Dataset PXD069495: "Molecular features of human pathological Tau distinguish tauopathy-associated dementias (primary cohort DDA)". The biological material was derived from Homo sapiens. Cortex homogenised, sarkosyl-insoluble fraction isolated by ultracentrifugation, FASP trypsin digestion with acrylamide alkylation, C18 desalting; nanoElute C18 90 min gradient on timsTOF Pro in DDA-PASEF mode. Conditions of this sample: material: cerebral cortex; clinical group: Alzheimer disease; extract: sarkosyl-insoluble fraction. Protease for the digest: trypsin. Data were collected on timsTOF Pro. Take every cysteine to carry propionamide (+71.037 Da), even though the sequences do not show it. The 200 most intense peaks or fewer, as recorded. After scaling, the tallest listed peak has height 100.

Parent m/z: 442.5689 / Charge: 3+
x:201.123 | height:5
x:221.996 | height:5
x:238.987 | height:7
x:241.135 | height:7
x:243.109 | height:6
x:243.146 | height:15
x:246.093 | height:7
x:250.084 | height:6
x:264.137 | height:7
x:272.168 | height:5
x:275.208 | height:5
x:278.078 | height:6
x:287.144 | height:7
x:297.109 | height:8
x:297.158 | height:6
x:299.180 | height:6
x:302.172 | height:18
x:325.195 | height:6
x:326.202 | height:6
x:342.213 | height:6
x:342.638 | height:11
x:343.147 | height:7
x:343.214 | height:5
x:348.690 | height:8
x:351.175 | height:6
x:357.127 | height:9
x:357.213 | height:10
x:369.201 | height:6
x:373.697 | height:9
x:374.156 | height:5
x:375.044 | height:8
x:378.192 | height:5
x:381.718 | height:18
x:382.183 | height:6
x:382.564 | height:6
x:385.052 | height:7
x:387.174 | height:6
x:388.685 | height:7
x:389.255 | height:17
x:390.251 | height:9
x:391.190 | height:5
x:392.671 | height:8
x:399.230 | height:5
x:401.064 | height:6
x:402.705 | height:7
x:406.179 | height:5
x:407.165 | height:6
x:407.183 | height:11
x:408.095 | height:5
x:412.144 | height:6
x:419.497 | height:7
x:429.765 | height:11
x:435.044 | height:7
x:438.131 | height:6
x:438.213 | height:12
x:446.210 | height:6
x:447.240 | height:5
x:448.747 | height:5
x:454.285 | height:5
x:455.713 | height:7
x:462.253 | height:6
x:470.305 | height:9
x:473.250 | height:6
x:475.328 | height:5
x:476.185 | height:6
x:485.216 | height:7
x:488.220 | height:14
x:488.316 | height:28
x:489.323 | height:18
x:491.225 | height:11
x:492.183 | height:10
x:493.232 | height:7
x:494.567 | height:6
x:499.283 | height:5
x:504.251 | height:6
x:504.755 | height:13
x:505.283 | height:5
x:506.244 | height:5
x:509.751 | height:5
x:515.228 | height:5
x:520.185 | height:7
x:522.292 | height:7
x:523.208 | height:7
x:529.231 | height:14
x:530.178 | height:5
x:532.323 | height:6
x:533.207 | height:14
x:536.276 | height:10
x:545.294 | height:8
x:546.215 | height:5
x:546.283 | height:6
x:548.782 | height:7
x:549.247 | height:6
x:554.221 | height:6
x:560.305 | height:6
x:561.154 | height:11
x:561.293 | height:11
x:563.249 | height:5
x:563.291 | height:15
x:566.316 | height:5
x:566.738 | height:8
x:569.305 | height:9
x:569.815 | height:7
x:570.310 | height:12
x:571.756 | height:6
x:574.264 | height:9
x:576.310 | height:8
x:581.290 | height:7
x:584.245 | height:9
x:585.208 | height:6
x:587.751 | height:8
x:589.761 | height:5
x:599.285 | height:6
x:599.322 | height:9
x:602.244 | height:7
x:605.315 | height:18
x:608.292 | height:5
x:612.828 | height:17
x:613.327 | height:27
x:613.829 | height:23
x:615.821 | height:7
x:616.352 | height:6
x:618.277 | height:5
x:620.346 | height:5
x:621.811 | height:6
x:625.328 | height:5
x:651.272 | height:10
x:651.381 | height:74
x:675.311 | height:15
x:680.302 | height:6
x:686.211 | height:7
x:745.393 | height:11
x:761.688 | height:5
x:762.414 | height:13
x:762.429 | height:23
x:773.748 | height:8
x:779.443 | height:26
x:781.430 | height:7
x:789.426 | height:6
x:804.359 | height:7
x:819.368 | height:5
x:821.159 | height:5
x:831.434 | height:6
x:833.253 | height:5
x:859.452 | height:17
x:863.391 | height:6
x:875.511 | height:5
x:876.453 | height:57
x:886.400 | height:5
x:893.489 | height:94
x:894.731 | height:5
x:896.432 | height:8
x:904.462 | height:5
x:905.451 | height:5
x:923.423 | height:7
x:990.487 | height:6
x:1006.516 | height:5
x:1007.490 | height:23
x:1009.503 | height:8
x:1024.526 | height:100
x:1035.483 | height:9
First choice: TSLMNQYVNKK
Assignment confidence: 99%
Modifications: none | Molecular formula: C57H96N16O18S | Calculated monoisotopic mass: 1324.6809 Da | Precursor error: +3.0 ppm | Explained intensity: 37% | Backbone bonds with an ion: 9 of 10 | From protein: Ras-related protein Rab-7a (RAB7A, P51149) | Location: 22-32 | Protein's organism: Homo sapiens | Neutral mass: 1324.685 Da
Marked peaks: 201.123 -> int SL; 243.109 -> int NQ; 243.146 -> int NK; 246.093 -> int MN; 275.208 -> y2; 302.172 -> b3; 342.213 -> int VNK; 381.718 -> y6-NH3^2+; 389.255 -> y3; 446.210 -> int SLMN; 447.240 -> y7^2+; 488.316 -> y4; 489.323 -> y4 isotope; 504.251 -> y8-NH3^2+; 569.305 -> y9^2+; 581.290 -> b10-H2O^2+; 612.828 -> y10^2+; 651.381 -> y5; 675.311 -> b6; 762.414 -> y6-NH3; 779.443 -> y6; 876.453 -> y7-NH3; 893.489 -> y7; 1007.490 -> y8-NH3; 1024.526 -> y8